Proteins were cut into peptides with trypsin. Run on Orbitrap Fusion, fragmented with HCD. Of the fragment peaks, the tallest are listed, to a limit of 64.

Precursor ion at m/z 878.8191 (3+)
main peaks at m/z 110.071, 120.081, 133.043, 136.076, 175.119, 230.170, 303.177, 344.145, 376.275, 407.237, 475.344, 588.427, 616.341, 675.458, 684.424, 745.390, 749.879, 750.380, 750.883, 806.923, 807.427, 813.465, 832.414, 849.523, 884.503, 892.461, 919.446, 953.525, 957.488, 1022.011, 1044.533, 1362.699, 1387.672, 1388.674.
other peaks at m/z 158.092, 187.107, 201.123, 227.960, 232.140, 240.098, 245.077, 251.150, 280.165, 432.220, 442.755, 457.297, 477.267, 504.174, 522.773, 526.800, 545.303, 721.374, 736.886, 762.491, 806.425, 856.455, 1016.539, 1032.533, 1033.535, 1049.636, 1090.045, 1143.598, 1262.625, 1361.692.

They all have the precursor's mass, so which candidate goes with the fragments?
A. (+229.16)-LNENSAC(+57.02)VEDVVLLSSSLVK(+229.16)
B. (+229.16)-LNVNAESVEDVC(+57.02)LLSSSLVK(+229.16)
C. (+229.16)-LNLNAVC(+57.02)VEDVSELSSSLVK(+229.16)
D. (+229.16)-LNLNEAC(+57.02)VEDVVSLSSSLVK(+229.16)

D fits best.

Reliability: 99%
Interpreted peaks: {"y_1": 376.275, "b_6": 884.503, "b_7": 1044.533, "y_2": 475.344, "intact tag": 230.170, "imm(C(cam))": 133.043, "y_6": 849.523, "b_5": 813.465, "b_10 isotope": 1388.674, "b_10": 1387.672, "internal-VED": 344.145, "y_3": 588.427, "y_4": 675.458, "b_4": 684.424, "y_5": 762.491, "y_8": 1049.636, "internal-C(+57.02)VED": 504.174, "b_8": 1143.598, "a_7": 1016.539, "b_2": 457.297}